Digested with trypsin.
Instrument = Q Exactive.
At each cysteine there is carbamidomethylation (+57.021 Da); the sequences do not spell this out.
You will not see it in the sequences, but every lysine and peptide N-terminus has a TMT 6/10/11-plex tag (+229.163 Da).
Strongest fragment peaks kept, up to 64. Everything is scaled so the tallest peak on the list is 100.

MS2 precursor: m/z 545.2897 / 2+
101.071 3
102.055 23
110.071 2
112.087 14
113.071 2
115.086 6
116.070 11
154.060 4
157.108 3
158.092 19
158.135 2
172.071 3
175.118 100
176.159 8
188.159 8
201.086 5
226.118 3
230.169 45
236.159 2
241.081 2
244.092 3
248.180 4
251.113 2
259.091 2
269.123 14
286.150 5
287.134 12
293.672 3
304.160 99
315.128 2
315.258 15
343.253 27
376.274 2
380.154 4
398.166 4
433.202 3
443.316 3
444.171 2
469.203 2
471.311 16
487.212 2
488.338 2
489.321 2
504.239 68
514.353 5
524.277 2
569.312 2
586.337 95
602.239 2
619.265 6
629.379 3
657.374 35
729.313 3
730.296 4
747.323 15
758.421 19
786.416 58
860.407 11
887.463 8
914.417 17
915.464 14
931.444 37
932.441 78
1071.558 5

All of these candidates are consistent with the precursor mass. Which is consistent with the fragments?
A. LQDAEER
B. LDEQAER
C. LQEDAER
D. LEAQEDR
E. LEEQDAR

A, that is, LQDAEER. Series b and y, matched ions: 12 for A, 6 for B, 8 for C, 4 for D and 4 for E.

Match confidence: firm
Fragment annotation: imm. Q = 101.071 | imm. E = 102.055 | imm. R-NH3 = 112.087 | y1-H2O = 157.108 | y1-NH3 = 158.092 | y1 = 175.118 | internal AE = 201.086 | intact tag = 230.169 | internal EE-H2O = 241.081 | internal QD = 244.092 | internal EE = 259.091 | y2-H2O = 286.150 | y2-NH3 = 287.134 | y2 = 304.160 | internal QDA = 315.128 | a1 = 315.258 | b1 = 343.253 | y3 = 433.202 | a2 = 443.316 | internal QDAE = 444.171 | b2 = 471.311 | y4-NH3 = 487.212 | y4 = 504.239 | b3-NH3 = 569.312 | b3 = 586.337 | y5-NH3 = 602.239 | y5 = 619.265 | a4 = 629.379 | b4 = 657.374 | y6-H2O = 729.313 | y6-NH3 = 730.296 | y6 = 747.323 | a5 = 758.421 | b5 = 786.416 | a6 = 887.463 | b6 = 915.464